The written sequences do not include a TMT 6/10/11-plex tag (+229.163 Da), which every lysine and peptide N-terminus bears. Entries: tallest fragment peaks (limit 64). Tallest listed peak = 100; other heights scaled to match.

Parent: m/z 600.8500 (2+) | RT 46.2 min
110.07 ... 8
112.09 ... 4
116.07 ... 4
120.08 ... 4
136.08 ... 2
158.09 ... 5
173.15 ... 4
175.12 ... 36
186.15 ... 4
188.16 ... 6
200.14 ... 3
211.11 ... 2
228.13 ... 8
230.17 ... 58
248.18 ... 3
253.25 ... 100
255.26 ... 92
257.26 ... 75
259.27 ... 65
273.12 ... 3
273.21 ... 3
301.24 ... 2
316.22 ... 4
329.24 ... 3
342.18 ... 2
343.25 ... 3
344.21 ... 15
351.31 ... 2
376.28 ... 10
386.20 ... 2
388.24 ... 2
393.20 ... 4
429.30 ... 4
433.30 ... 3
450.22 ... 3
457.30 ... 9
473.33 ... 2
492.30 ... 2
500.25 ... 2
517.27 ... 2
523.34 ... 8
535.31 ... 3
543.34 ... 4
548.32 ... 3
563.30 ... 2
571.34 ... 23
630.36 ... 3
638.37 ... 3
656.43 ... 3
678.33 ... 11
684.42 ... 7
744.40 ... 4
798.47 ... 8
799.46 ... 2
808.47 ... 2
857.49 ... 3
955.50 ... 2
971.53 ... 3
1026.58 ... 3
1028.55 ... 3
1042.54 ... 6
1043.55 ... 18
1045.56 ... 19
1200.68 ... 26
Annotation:
175.12 y1+ +R
517.27 y4+ +NLD
630.36 y5+ +L
744.40 y6+ +N
857.49 y7+ +L
344.21 b1+ +N
457.30 b2+ +L
571.34 b3+ +N
684.42 b4+ +L
798.47 b5+ +N
1026.58 b7+ +LD
158.09 y1-NH3+
273.12 y2-NH3+
386.20 y3-NH3+
500.25 y4-NH3+
316.22 a1+
429.30 a2+
543.34 a3+
656.43 a4+
112.09 R-NH3 immonium
230.17 whole tag
Likeliest peptide: NLNLNLDR
Chance of being right: 0.99
Other contenders: -
Calculated monoisotopic mass: 1199.6825 Da; Mass error: +2.4 ppm; Matched intensity: 28%; Bond coverage: 6 of 7; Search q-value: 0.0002

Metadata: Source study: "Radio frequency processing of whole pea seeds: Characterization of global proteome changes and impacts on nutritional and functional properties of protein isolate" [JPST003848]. The sample is from Lathyrus oleraceus subsp. oleraceus. Protease for the digest: trypsin. Spectra from Q Exactive.